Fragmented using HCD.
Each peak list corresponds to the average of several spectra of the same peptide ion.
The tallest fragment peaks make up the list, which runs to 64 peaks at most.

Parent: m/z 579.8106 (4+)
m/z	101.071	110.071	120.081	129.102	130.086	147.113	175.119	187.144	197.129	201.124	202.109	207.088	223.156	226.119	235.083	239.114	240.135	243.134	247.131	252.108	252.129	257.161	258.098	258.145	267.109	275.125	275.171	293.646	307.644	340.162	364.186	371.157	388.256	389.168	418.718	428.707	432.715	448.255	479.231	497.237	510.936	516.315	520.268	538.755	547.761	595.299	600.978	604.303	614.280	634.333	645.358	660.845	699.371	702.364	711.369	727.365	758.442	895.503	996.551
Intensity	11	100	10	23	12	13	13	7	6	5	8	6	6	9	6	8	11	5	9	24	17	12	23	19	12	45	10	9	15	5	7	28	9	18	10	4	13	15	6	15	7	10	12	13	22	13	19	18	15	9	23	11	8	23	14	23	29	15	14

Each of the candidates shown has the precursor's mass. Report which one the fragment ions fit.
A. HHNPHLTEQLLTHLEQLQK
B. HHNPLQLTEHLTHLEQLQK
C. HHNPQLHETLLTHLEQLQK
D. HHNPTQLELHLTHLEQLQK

The peptide is HHNPQLHETLLTHLEQLQK (C).

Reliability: 0.99
Peak annotations: Imm-Q (101.071) | Imm-H (110.071) | y1-18 (129.102) | y1-17 (130.086) | y1 (147.113) | int PQ (226.119) | int TH (239.114) | int LE (243.134) | a2 (247.131) | int HN (252.108) | y2-18 (257.161) | y2-17 (258.145) | int HE (267.109) | b2 (275.125) | y2 (275.171) | b5(2+) (307.644) | int NPQ (340.162) | b6(2+) (364.186) | b3-18 (371.157) | y3 (388.256) | b3 (389.168) | b7(2+) (432.715) | y7(2+) (448.255) | b8(2+) (497.237) | y4 (516.315) | b13(3+) (520.268) | b9-18(2+) (538.755) | b9(2+) (547.761) | b10-18(2+) (595.299) | b15(3+) (600.978) | b10(2+) (604.303) | b5 (614.280) | y5 (645.358) | b11(2+) (660.845) | a6 (699.371) | b12-18(2+) (702.364) | b12(2+) (711.369) | b6 (727.365) | y6 (758.442) | y7 (895.503) | y8 (996.551)